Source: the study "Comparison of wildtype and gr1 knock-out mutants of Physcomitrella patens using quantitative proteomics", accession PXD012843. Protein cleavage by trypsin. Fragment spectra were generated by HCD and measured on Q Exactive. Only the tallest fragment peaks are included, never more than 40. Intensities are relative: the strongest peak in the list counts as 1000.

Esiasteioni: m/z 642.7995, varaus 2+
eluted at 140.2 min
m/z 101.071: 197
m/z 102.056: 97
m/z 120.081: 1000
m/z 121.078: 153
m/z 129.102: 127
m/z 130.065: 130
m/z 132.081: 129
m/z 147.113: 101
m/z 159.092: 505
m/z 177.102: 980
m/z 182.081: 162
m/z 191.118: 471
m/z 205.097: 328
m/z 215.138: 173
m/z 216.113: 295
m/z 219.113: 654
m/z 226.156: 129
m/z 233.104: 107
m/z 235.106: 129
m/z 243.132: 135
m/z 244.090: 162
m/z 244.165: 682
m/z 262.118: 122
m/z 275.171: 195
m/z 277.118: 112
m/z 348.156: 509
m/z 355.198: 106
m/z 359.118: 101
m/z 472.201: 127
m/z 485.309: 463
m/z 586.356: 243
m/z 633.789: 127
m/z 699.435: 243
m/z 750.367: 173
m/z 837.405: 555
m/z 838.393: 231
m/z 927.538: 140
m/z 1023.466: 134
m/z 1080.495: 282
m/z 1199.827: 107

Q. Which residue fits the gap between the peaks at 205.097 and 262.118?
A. Here the gap is 57.021, a match for glycine (G) with its residue mass of 57.021.

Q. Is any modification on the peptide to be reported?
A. Modifications to report: none.

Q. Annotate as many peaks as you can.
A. {"y1 +K": 147.113, "y2 +P": 244.165, "y6": 750.367, "y7 +S": 837.405, "y8 +W": 1023.466, "y9 +G": 1080.495, "b2 +GF": 205.097, "b3 +G": 262.118, "y1-H2O": 129.102, "y2-H2O": 226.156, "y3-H2O": 355.198, "a2": 177.102, "precursor-H2O(2+)": 633.789, "int. SF": 235.106, "int. FE": 277.118, "Imm-E": 102.056, "Imm-F": 120.081, "Imm-W": 159.092}

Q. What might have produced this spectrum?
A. GFGWSFETEPK - 0.99
Likely interfering peptide: LDQDILTPLAGK (2+), giving y3 275.171, b4 472.201, y5 485.309, y6 586.356, y7 699.435